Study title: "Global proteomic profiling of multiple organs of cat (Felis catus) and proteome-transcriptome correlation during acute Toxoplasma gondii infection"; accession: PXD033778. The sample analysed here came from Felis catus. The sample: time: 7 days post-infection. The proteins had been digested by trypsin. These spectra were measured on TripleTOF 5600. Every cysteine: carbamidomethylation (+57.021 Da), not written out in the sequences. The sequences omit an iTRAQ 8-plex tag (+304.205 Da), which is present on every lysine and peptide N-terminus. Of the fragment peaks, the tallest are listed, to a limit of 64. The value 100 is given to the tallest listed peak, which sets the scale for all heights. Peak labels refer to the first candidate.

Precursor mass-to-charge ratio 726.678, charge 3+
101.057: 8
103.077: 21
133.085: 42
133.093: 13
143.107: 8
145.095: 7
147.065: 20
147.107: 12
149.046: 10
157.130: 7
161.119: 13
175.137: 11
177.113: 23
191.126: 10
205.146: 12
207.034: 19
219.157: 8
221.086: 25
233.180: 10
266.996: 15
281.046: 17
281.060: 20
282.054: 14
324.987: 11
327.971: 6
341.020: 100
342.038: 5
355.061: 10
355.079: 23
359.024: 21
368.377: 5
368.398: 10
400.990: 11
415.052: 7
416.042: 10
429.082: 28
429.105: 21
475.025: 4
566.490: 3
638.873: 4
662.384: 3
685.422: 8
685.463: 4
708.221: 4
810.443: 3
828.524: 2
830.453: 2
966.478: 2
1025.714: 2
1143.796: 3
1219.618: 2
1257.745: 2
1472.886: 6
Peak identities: -
Call: not identified
Precursor neutral mass: 2177.012 Da